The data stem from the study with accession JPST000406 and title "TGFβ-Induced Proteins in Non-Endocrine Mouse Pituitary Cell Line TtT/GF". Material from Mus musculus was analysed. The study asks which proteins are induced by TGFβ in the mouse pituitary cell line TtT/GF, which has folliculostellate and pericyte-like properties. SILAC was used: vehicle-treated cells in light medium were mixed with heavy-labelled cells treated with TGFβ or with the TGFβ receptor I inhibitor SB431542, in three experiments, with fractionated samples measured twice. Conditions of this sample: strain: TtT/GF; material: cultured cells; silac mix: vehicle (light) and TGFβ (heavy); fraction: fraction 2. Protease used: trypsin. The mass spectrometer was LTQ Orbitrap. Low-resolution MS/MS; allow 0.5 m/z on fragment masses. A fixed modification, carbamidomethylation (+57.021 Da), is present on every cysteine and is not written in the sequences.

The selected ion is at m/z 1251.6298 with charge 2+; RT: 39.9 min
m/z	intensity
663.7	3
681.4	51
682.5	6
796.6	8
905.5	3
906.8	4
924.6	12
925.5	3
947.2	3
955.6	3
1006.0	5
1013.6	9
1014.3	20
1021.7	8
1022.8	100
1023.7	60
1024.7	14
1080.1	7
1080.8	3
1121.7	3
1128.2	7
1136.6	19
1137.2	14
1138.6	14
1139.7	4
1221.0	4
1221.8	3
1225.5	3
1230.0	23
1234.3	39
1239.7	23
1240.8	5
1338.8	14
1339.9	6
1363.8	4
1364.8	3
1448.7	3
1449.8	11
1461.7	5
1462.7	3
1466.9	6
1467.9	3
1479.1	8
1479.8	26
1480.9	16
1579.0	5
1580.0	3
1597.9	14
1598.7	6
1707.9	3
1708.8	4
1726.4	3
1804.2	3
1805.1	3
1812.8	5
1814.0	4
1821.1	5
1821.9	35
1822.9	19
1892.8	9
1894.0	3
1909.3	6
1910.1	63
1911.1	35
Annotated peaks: 681.4 (y6) | 682.5 (y6 13C) | 796.6 (y7) | 905.5 (b8) | 924.6 (y8) | 925.5 (y8 13C) | 955.6 (y17++) | 1013.6 (y18-H2O++) | 1022.8 (y18++) | 1080.1 (y19++) | 1121.7 (y10-NH3) | 1136.6 (a10 or y20++) | 1138.6 (y10) | 1139.7 (y10 13C) | 1239.7 (y11) | 1240.8 (y11 13C) | 1338.8 (y12) | 1339.9 (y12 13C) | 1364.8 (b12) | 1449.8 (y13-NH3) | 1461.7 (b13-H2O) | 1466.9 (y13) | 1467.9 (y13 13C) | 1479.8 (b13) | 1480.9 (b13 13C) | 1579.0 (b14) | 1597.9 (y14) | 1598.7 (y14 13C) | 1707.9 (y15-H2O) | 1821.9 (b16) | 1822.9 (b16 13C) | 1910.1 (y17) | 1911.1 (y17 13C)
Proposed peptide: TEIDK(+6.02)PSQMQVTDVQDNSISVR(+6.02) 99%
Elemental formula: C90[13C]12H172N30O40S | Monoisotopic mass: 2501.2470 Da | Precursor error: -0.8 ppm | Matched intensity: 66% | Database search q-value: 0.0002 | From protein: Fibronectin (Fn1, P11276) | Location: 1630-1651 | Organism: Mus musculus | Stretches of unproven order: T1-I3, P6-Q8, N17-R22